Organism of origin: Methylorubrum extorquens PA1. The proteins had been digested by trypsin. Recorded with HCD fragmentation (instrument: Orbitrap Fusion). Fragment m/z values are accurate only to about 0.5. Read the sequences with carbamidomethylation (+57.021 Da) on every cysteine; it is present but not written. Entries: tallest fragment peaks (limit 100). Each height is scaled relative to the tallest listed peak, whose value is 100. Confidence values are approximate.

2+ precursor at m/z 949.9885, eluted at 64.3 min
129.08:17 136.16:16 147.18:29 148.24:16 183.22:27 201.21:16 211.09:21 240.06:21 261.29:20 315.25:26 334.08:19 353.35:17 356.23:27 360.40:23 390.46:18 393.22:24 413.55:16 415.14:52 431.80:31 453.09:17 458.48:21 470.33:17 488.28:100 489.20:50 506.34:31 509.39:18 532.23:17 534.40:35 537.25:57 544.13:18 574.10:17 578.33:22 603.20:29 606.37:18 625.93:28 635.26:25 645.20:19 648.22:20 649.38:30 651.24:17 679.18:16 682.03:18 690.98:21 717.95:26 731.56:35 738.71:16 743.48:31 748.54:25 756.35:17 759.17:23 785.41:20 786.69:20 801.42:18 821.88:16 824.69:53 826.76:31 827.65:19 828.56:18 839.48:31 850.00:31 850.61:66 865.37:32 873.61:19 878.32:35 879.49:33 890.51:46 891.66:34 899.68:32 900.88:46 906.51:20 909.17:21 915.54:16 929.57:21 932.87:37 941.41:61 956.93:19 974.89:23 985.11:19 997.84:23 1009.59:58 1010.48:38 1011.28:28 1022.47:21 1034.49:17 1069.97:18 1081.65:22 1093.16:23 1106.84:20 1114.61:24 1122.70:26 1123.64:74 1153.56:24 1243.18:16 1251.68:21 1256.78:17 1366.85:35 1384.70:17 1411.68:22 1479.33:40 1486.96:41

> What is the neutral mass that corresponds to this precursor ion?
Neutral mass: 1897.962 Da; formula: (m/z − 1.00728) × 2.

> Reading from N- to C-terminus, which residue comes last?
Lysine (K)

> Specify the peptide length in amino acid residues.
Residue count: 17.

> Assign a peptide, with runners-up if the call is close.
VTGYLDKIMFQDGANVK, 99%

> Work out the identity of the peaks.
y1-H2O (129.08) | immonium Y (136.16) | y1 (147.18) | b2-H2O (183.22) | b2 (201.21) | b3-H2O (240.06) | y3 (360.40) | a4 (393.22) | y5-H2O (470.33) | y5 (488.28) | a5 (506.34) | b5 (534.40) | y6 (603.20) | y11++ (625.93) | b6 (649.38) | y7 (731.56) | y15++ (850.00) | b8-NH3 (873.61) | y8 (878.32) | b8 (890.51) | y16++ (900.88) | precursor-H2O++ (941.41) | y9 (1009.59) | y9 isotope (1010.48) | y10 (1122.70) | b12 (1411.68)

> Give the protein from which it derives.
RND efflux transporter, MFP subunit (TK0001_0802, A0A1P8QN76), residues 69 to 85 (not unique: other genes encoding it, 2).

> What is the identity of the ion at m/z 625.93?
mz=625.93; ion=y11++; description=the last 11 residues (KIMFQDGANVK), charge 2+

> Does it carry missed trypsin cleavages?
Uncut after K7; total 1.